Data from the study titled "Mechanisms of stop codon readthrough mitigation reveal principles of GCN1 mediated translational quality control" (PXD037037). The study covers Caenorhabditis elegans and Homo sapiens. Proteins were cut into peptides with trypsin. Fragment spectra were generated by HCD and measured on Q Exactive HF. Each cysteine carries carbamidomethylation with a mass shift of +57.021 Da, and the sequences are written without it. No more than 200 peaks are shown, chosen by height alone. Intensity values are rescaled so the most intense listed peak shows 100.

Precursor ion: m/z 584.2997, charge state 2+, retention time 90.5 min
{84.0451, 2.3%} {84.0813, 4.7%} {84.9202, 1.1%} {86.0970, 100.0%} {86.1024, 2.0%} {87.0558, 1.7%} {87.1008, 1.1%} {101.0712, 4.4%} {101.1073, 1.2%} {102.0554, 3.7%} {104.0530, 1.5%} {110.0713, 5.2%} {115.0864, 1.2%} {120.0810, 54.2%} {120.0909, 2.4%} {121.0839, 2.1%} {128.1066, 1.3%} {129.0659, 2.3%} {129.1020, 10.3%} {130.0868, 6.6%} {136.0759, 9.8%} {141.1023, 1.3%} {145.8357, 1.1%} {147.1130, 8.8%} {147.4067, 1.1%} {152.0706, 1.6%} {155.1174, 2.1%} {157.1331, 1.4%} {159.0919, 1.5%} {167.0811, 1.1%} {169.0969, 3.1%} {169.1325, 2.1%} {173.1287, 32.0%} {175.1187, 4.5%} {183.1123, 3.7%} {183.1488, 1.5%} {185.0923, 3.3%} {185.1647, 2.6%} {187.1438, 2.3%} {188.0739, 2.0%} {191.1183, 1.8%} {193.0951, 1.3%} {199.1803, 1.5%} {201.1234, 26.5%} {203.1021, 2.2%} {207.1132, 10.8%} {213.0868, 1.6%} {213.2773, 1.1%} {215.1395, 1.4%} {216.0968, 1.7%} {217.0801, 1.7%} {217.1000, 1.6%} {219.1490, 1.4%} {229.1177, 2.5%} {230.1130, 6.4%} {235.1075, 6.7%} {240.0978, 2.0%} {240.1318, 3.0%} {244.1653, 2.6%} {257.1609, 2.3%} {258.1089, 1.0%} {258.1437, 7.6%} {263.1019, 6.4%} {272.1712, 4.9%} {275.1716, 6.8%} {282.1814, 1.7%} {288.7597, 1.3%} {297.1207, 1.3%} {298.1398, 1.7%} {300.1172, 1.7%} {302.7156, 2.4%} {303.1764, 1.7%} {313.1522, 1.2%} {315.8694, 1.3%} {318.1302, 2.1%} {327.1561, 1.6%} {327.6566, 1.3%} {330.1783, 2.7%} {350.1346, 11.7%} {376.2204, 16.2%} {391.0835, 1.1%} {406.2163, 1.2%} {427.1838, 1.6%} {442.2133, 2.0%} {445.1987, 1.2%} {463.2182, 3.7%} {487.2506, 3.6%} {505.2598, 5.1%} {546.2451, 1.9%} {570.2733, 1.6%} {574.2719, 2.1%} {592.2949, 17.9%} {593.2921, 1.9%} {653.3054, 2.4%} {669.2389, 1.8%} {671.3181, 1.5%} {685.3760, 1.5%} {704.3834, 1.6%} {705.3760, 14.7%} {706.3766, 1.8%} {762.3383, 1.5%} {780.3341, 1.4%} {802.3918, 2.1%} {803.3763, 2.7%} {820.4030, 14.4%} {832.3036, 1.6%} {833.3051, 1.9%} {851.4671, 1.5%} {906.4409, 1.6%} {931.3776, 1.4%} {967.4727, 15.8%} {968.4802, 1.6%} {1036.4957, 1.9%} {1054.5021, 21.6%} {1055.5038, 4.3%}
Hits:
1. ISFDLSETQK	confident, 99%
Theoretical neutral mass: 1166.5819 Da
Intensity explained: 77%
Cleavages seen: 9 of 9
Protein match: Probable medium-chain specific acyl-CoA dehydrogenase 10, mitochondrial (acdh-10, Q22347)
Measured neutral mass: 1166.585 Da
Cleavage: one end was not made by the enzyme
What each peak is:
ion	m/z
y(1)	147.1130
y(2)	275.1716
y(3)	376.2204
y(4)	505.2598
y(5)	592.2949
y(6)	705.3760
y(7)	820.4030
y(8)	967.4727
y(9)	1054.5021
b(2)	201.1234
b(4)	463.2182
y(1)-H2O	129.1020
y(1)-NH3	130.0868
y(2)-H2O	257.1609
y(2)-NH3	258.1437
y(4)-H2O	487.2506
y(7)-H2O	802.3918
y(7)-NH3	803.3763
y(9)-H2O	1036.4957
b(2)-H2O	183.1123
b(3)-H2O	330.1783
a(2)	173.1287
int SF-CO	207.1132
int SE	217.0801
int DL	229.1177
int TQ	230.1130
int SF	235.1075
int FD	263.1019
int SET-H2O	300.1172
int SET	318.1302
int SFD	350.1346
Imm-E-H2O	84.0451
Imm-K-NH3	84.0813
Imm-L/I	86.0970
Imm-Q	101.0712
Imm-K	101.1073
Imm-E	102.0554
Imm-F	120.0810
Imm-L/I isotope	87.1008
Imm-F isotope	121.0839
y(6) isotope	706.3766
y(8) isotope	968.4802
y(9) isotope	1055.5038